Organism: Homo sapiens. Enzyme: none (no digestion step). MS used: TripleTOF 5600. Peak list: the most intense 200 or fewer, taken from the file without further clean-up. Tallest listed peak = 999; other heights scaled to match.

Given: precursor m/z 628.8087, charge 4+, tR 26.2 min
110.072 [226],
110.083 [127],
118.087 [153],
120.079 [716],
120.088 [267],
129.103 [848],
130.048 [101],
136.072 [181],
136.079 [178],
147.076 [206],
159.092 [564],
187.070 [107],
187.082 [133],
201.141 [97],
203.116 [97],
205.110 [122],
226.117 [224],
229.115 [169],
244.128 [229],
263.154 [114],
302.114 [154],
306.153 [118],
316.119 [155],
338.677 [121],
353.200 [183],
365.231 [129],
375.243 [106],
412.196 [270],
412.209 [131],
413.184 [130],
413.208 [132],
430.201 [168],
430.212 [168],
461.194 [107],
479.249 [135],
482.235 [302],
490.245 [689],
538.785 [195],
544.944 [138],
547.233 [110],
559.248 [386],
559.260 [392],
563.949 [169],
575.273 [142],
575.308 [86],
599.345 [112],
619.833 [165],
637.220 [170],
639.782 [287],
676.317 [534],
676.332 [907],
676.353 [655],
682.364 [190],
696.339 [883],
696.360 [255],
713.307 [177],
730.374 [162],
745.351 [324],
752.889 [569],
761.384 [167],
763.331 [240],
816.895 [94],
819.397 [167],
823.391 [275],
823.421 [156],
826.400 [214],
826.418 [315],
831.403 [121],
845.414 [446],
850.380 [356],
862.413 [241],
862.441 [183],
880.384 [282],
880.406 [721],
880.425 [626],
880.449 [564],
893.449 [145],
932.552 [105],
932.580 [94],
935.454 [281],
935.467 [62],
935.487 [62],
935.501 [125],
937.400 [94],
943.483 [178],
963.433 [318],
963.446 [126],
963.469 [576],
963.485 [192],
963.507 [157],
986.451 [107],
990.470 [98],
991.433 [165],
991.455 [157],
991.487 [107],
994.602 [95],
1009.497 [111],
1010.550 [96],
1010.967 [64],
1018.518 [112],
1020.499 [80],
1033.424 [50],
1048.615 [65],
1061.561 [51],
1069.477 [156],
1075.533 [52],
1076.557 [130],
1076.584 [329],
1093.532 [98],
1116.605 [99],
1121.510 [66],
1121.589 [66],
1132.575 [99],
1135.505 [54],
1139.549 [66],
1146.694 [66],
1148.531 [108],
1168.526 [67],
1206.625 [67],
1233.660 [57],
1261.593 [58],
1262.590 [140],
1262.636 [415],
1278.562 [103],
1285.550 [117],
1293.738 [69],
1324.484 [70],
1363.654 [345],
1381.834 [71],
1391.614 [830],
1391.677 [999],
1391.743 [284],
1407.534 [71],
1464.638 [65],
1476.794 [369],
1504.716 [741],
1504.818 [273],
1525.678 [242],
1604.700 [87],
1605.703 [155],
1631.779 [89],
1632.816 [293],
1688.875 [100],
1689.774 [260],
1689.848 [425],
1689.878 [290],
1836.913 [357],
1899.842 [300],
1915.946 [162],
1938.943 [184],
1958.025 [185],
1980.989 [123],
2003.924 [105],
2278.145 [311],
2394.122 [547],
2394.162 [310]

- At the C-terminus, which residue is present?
  V (valine).

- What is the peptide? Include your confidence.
  1. LPEDRSQHLGEELQGFWDKEV [99%]

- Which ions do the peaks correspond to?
  118.087 [y1]; 490.245 [y4]; 676.332 [y5]; 338.677 [y5++]; 823.391 [y6]; 412.209 [y6++]; 880.425 [y7]; 1121.589 [y9]; 306.153 [b5++]; 826.400 [b7]; 963.469 [b8]; 482.235 [b8++]; 1076.557 [b9]; 538.785 [b9++]; 1262.590 [b11]; 1391.677 [b12]; 696.339 [b12++]; 1504.716 [b13]; 752.889 [b13++]; 1632.816 [b14]; 816.895 [b14++]; 544.944 [b14+++]; 1689.848 [b15]; 845.414 [b15++]; 563.949 [b15+++]; 1836.913 [b16]; 1069.477 [b18++]; 229.115 [y2-H2O]; 862.413 [y7-H2O]; 990.470 [y8-H2O]; 991.455 [y8-NH3]; 1020.499 [y17-H2O++]; 935.467 [a8]; 1363.654 [a12]; 316.119 [int. GEE]; 430.212 [int. WDK]; 559.260 [int. WDKE]; 110.072 [imm(H)]; 120.079 [imm(F)]; 159.092 [imm(W)]; 991.487 [y8-H2O 13C]

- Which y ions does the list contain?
  y1, y4, y5, y6, y7 and y9.

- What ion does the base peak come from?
  m/z: 1391.677 | Ion: b12 | Description: the first 12 residues (LPEDRSQHLGEE), charge 1+

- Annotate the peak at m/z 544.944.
  Peak m/z 544.944 -> b14+++: the first 14 residues (LPEDRSQHLGEELQ), charge 3+.